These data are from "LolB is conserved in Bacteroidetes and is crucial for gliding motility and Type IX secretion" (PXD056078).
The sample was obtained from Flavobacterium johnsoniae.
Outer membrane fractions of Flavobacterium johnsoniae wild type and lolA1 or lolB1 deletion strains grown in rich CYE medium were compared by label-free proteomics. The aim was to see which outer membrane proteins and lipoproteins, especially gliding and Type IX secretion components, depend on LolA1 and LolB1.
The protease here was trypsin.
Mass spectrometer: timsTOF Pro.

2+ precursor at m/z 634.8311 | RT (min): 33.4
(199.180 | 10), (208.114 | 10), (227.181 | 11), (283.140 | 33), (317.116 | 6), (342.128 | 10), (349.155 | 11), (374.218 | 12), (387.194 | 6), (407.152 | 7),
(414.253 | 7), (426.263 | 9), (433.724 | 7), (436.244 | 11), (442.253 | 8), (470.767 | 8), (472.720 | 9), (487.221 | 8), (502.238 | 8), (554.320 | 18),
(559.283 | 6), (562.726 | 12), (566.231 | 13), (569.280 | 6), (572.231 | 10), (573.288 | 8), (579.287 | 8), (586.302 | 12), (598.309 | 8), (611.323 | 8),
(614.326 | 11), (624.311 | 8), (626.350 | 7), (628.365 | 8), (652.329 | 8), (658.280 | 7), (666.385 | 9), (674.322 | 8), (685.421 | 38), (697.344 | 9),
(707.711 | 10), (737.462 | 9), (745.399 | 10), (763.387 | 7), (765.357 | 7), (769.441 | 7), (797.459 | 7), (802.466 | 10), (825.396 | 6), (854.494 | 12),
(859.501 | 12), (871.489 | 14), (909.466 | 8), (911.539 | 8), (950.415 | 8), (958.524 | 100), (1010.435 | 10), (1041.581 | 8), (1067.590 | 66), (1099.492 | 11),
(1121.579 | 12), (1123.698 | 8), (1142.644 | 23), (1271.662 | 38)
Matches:
1) FYSGELNITPK, fairly high
Formula: C59H89N13O18 | Calculated monoisotopic mass: 1267.6449 Da | Cleavages seen: 4 of 10 | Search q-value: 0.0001 | Taxon: Flavobacterium johnsoniae | Measured neutral mass: 1267.648 Da | Order not shown by the fragments: G4-E5, L6-K11
Labelled peaks: 283.14 a2; 436.24 y8(2+); 470.77 y9-H2O(2+); 554.32 y5-H2O; 566.23 b5-H2O; 685.42 y6; 871.49 y8; 958.52 y9; 1121.58 y10